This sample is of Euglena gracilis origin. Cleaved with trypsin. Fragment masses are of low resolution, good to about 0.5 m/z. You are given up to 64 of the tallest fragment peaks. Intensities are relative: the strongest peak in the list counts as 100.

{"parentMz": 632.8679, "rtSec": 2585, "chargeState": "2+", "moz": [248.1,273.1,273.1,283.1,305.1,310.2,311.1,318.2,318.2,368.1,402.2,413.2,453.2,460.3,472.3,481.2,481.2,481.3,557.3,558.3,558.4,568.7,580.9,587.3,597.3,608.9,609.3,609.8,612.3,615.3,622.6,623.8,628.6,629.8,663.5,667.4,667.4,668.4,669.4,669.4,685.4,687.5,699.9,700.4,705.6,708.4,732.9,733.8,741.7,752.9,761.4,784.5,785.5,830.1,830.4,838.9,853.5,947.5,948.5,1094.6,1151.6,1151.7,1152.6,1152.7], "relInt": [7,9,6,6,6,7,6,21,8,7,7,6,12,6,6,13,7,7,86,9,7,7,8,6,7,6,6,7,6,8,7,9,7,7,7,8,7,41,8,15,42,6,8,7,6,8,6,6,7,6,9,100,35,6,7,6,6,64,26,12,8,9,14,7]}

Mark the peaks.
y2 +TK (248.1) | y4 +LV (460.3) | y5 +P (557.3) | y6 +Q (685.4) | y7 +V (784.5) | y8 +Y (947.5) | y9 +F (1094.6) | y10 +G (1151.7) | b3 +LGF (318.2) | b4 +Y (481.2) | b6 +VQ (708.4) | y6-H2O (667.4) | y6-NH3 (668.4) | a4 (453.2) | precursor-H2O++ (623.8) | y5 isotope (558.3) | y6-NH3 isotope (669.4) | y7 isotope (785.5) | y8 isotope (948.5)

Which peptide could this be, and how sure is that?
LGFYVQPLVTK
Estimated probability: 0.99
Lower-ranked matches: none